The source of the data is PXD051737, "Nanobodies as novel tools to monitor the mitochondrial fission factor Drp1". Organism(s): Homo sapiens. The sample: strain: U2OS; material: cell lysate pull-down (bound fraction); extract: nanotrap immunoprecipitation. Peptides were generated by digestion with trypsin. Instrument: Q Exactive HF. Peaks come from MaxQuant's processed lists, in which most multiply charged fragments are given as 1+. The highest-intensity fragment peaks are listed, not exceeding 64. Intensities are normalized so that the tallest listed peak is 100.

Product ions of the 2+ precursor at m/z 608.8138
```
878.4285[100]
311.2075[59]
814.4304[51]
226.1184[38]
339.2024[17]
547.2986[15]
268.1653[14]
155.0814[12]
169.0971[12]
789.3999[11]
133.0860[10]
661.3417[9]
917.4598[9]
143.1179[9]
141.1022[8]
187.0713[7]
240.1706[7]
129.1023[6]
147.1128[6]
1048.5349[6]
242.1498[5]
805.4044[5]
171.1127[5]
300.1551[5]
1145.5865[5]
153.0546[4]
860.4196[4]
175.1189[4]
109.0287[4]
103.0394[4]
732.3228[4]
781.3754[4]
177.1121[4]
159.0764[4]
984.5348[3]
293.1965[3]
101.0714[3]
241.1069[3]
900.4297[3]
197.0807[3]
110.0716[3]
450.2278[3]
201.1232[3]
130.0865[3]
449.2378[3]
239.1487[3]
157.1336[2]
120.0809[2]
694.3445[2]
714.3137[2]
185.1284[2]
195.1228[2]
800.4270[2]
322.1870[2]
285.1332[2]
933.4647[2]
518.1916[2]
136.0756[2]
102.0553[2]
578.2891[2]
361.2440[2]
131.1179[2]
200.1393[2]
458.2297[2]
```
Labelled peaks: imm. E 102.06, y1-H2O 129.10, y1-NH3 130.09, a2 141.10, y1 147.11, b2 169.10, b3 226.12, internal-PGI 268.17, a4 311.21, b4 339.20, y3 361.24, internal-PSGM(+15.99)E 518.19, y6 694.34, y7 781.38, y8-CH4SO 814.43, y8-H2O 860.42, y8 878.43, y10-CH4SO 984.53, y10 1048.53, y11 1145.59
Rank 1: APGIPSGM(+15.99)ETLK (98%)
Calculated monoisotopic mass: 1215.6169 Da; Precursor mass error: -3.2 ppm; Matched intensity: 64%; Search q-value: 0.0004